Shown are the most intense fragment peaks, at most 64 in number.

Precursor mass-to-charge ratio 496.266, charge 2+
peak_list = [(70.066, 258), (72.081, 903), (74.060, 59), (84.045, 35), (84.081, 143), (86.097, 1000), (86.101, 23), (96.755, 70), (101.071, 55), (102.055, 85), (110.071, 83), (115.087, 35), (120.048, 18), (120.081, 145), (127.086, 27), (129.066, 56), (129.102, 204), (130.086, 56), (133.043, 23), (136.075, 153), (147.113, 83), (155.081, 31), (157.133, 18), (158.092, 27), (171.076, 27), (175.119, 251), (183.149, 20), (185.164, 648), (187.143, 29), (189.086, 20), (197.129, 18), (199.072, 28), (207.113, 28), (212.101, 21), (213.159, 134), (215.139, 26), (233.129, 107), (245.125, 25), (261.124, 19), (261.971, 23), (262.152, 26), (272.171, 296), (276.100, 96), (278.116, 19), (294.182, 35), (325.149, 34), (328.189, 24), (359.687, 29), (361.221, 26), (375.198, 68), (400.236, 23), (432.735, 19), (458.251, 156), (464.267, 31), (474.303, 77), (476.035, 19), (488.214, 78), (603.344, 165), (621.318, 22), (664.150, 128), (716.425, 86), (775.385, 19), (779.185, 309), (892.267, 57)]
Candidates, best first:
* GAM[Oxidation]IELVSR, probability 0.99
Modifications: oxidation on M3 | Elemental formula: C41H74N12O14S | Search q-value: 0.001 | Protein: acetyl-CoA C-acyltransferase (TRIADDRAFT_50073, B3RSZ4) | Protein positions: 32-40 | Neutral mass: 990.517 Da | Residues the ladder does not order: G1-A2
Ion assignments: [(175.119, "y1 +R"), (262.152, "y2 +S"), (361.221, "y3 +V"), (474.303, "y4 +L"), (603.344, "y5 +E"), (716.425, "y6 +I"), (129.066, "b2 +GA"), (276.100, "b3 +M[Oxidation]"), (158.092, "y1-NH3"), (245.125, "y2-NH3"), (212.101, "b3-CH4SO"), (101.071, "a2"), (464.267, "prec-CH4SO(2+)"), (185.164, "internal LV-CO"), (213.159, "internal LV"), (233.129, "internal M[Oxidation]I-CO"), (261.124, "internal M[Oxidation]I"), (72.081, "imm. V"), (84.045, "imm. E-H2O"), (86.097, "imm. L/I"), (102.055, "imm. E")]

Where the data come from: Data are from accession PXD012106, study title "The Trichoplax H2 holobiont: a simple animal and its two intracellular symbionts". Origin (species): Trichoplax sp. H2. The sample: material: whole animals. The protease used was trypsin. Fragmentation by HCD; spectra measured on Q Exactive.